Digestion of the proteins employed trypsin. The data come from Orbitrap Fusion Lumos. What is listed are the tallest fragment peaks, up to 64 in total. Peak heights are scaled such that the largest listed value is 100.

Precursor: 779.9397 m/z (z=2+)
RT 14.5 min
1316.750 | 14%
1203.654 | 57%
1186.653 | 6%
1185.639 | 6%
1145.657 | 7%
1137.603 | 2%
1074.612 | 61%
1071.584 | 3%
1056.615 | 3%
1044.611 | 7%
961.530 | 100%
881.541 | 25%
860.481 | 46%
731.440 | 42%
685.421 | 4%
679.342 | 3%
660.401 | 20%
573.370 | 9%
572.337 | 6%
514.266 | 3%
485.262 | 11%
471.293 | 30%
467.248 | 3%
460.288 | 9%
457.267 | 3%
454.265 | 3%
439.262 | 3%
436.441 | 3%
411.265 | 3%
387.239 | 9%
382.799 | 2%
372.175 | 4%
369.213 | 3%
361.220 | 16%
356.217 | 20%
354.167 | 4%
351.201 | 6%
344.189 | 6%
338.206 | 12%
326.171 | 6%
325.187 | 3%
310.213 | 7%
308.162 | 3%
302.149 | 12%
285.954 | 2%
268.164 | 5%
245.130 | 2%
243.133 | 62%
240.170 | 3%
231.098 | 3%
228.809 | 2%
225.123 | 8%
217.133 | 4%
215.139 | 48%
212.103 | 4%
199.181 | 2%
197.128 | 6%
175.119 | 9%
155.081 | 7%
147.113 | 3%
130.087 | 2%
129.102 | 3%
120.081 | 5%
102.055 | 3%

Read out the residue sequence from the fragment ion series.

The neutral mass is 1557.865 Da for the 2+ precursor at m/z 779.9397.

Here is the y series, read from the C-terminus and starting from water plus a proton (19.018):
y1 175.119: +156.101 = R
y3 361.220: +186.101 = perhaps S + V (order unknown)
y4 460.288: +99.068 = V
y5 573.370: +113.082 = L/I
y6 660.401: +87.031 = S
y7 731.440: +71.039 = A
y8 860.481: +129.041 = E
y9 961.530: +101.049 = T
y10 1074.612: +113.082 = L/I
y11 1203.654: +129.042 = E
y12 1316.750: +113.096 = L/I
Difference between MH+ and the last y ion: 242.12 = perhaps E + L/I, or K + N (order unknown)

b ladder, read from the N-terminal end, beginning with a proton (1.007):
b2 243.133: +242.126 = perhaps E + L/I, or K + N (order unknown)
b3 356.217: +113.084 = L/I
b4 485.262: +129.045 = E

That gives [gap 242.126]LELTEASLV[gap 186.101]R; these steps do not settle the rest. Each L may be isoleucine.

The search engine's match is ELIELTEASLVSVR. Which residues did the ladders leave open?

- EL: calculated 242.127, observed 242.126
- SV: calculated 186.100, observed 186.101
Its calculated mass is 1557.861 Da, and the precursor gives 1557.865.

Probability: 0.99
Peak labels:
- y9, 961.530
- b2, 243.133
- y10, 1074.612
- y11, 1203.654
- a2, 215.139
- y8, 860.481
- y7, 731.440
- b3, 356.217
- y6, 660.401
- y3, 361.220
- y12, 1316.750
- b3-H2O, 338.206
- b4, 485.262
- y5, 573.370
- y1, 175.119
- y4, 460.288
- b2-H2O, 225.123
- y3-NH3, 344.189
- y11-H2O, 1185.639
- b4-H2O, 467.248
- a1, 102.055
- internal TE, 231.098
- a4, 457.267